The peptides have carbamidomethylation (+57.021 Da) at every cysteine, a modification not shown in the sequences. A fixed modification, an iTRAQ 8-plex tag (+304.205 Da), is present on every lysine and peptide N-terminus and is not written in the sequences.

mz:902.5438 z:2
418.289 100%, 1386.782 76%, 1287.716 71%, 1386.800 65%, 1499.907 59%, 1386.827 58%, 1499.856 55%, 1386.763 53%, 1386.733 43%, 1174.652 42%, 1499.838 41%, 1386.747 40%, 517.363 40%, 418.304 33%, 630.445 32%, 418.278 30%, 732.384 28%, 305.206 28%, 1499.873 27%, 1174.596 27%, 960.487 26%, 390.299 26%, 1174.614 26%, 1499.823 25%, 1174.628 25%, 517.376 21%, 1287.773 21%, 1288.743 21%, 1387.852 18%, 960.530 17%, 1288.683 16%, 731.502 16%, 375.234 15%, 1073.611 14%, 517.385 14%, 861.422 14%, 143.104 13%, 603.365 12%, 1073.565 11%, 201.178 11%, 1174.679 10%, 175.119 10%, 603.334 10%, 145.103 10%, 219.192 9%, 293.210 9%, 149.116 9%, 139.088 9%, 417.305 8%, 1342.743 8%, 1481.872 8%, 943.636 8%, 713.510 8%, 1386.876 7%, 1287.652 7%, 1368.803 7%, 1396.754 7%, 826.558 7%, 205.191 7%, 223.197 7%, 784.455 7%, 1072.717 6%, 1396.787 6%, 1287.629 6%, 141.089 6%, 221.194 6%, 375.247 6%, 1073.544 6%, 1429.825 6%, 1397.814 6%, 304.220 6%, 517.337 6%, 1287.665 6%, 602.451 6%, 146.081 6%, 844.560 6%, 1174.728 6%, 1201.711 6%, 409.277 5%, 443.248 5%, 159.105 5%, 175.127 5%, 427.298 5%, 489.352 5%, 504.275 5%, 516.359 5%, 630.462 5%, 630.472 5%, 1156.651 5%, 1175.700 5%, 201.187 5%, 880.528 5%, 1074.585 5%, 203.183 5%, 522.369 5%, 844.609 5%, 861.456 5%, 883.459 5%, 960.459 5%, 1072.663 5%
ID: IVITIVEEVETVR
Reliability: high, 99%
Modified residues: only the fixed ones
Chemical formula: C74[13C]7H142N19[15N]O25
Cleavages seen: 11 of 12
From protein: Plectin (PYGM, A0ABI7VTX6)
Position in protein: 3673-3685
Species: Felis catus
Neutral mass: 1803.073 Da
Residues whose order the peaks leave open: T11-V12
Ion assignments: 175.119: y(1) +R | 375.234: y(3) +TV | 504.275: y(4) +E | 603.334: y(5) +V | 732.384: y(6) +E | 861.422: y(7) +E | 960.487: y(8) +V | 1073.565: y(9) +I | 1174.628: y(10) +T | 1287.716: y(11) +I | 1386.782: y(12) +V | 418.304: b(1) +I | 517.363: b(2) +V | 630.445: b(3) +I | 731.502: b(4) +T | 844.560: b(5) +I | 943.636: b(6) +V | 1201.711: b(8) +EE | 1429.825: b(10) +VE | 826.558: b(5)-H2O | 390.299: a(1) | 602.451: a(3) | 443.248: int TIVE

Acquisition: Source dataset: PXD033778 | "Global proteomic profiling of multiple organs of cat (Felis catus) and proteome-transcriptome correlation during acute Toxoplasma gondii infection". Taxonomy: Felis catus. Recorded for this sample: time: 7 days post-infection. The proteins had been digested by trypsin. Data acquired on TripleTOF 5600.